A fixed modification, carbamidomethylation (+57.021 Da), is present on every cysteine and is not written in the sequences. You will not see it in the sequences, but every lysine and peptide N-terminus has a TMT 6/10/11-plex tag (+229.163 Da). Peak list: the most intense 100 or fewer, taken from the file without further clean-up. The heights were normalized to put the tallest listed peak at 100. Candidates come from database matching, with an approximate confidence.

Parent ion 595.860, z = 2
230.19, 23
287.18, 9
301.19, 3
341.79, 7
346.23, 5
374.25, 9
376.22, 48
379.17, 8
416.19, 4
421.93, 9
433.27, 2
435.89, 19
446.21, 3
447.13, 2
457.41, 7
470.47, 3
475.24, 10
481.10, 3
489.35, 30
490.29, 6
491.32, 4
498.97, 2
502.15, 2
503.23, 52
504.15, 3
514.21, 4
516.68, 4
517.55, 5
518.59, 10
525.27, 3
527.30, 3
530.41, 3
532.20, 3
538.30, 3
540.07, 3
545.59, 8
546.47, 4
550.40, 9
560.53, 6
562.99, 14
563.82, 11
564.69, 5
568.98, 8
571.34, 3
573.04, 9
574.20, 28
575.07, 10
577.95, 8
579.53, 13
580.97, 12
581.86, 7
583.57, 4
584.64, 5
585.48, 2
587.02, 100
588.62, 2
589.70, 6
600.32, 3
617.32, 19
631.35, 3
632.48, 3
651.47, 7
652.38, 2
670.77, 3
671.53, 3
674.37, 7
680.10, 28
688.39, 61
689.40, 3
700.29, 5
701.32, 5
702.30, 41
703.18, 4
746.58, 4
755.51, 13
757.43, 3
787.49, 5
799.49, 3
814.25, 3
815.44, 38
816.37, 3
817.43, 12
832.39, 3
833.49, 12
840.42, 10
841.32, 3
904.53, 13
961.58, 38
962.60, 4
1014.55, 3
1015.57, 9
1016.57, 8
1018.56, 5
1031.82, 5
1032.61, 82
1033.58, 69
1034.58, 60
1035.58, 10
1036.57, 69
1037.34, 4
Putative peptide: GSEAQLK (confident)
Mods: only the fixed ones | Share of listed intensity explained: 40% | Backbone bonds with an ion: 6 of 6 | Protein's organism: Rattus norvegicus | Measured neutral mass: 1189.705 Da | Stretches of unproven order: none
Peak identities:
- 287.18: b1
- 346.23: a2
- 374.25: b2
- 376.22: y1
- 475.24: a3
- 489.35: y2
- 490.29: y2 13C
- 503.23: b3
- 504.15: b3 13C
- 574.20: b4
- 575.07: b4 13C
- 587.02: precursor-18(2+)
- 600.32: y3-17
- 617.32: y3
- 688.39: y4
- 689.40: y4 13C
- 702.30: b5
- 703.18: b5 13C
- 799.49: y5-18
- 815.44: b6
- 816.37: b6 13C
- 817.43: y5
- 904.53: y6

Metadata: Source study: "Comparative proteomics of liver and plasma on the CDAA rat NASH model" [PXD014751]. The sample originates from Rattus norvegicus. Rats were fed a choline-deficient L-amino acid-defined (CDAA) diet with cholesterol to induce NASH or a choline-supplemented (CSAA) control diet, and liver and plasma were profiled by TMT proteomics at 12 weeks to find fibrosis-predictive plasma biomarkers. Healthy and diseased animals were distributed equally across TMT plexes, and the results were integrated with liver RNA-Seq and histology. Sample details: strain: Han Wistar (RjHan:WI); time: 12 weeks on diet; diet: CDAA and CSAA animals mixed in one TMT plex. The enzyme used for digestion was trypsin. Instrument: Orbitrap Fusion Lumos (fragmentation by CID). Fragment m/z values are accurate only to about 0.5.